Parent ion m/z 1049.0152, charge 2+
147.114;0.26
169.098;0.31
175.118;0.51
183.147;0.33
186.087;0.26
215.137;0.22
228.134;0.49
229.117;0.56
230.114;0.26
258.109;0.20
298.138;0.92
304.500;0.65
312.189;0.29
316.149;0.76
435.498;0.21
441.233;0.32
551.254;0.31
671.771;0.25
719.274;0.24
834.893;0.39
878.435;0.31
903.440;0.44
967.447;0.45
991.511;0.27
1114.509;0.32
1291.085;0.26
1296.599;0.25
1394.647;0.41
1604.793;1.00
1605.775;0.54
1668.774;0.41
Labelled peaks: y1 +R at 175.118, y8 at 967.447, y9 +F at 1114.509, y14 at 1668.774, y14²⁺ at 834.893, b2 +ID at 229.117, b3 +S at 316.149, y12-CH4SO at 1394.647, b3-H2O at 298.138, int(PLT) at 312.189, int(PLTE) at 441.233
Likeliest peptide: IDSLPLTENFSLQTDM[Oxidation]TR
Est. probability: 0.90
Alternatives: none
Mods: oxidation on M16
Theoretical neutral mass: 2096.0096 Da
Precursor mass error: +3.0 ppm
Protein's organism: Homo sapiens
Precursor neutral mass: 2096.016 Da
Order not fixed by the main ion series: I1-D2, P5-N9, S11-T17

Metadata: The biological source of the sample is Homo sapiens. The sample: material: cells; extract: streptavidin pull-down of biotinylated proteins. The peptides come from proteins digested with trypsin. Instrument | Q Exactive HF. Peaks come from MaxQuant's processed lists, in which most multiply charged fragments are given as 1+.